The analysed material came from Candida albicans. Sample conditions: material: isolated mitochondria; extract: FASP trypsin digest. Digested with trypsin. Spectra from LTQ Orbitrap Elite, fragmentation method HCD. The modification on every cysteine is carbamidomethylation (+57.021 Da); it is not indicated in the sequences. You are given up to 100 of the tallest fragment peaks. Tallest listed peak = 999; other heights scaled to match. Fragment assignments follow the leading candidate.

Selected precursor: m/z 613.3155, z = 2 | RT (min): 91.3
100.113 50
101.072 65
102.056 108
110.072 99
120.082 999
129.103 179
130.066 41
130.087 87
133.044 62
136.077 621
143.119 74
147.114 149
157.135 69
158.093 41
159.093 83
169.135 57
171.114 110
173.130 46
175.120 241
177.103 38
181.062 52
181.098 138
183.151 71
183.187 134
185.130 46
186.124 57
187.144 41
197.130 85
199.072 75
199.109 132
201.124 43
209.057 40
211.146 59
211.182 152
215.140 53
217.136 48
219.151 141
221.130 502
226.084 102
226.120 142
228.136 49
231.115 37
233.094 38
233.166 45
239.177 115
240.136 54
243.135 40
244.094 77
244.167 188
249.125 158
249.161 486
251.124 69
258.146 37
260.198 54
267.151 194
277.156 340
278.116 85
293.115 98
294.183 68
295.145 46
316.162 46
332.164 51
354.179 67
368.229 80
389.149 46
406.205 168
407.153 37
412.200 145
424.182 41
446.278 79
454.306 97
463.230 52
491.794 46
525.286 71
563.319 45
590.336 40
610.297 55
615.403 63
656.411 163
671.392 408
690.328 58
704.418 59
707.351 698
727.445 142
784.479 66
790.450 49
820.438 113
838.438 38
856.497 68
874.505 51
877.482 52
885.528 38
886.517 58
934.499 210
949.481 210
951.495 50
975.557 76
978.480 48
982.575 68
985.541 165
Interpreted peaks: 175.120 -> y1, 463.230 -> y4, 610.297 -> y5, 707.351 -> y6, 354.179 -> y6++, 820.438 -> y7, 949.481 -> y8, 277.156 -> b2, 158.093 -> y1-NH3, 690.328 -> y6-NH3, 249.161 -> a2, 332.164 -> PFS internal, 102.056 -> imm. E, 120.082 -> imm. F, 136.077 -> imm. Y
Assignment: LYELPFSSNR
Reliability: confident
Chemical formula: C56H84N14O17 | Calculated mass: 1224.6139 Da | Matched intensity: 35% | Order taken from the database: L1-Y2, S7-N9
Likely also present: TFTFATTPLPK [z=2] - 147.114 -> y1, 244.167 -> y2, 249.125 -> b2, 454.306 -> y4, 727.445 -> y7, 874.505 -> y8, 975.557 -> y9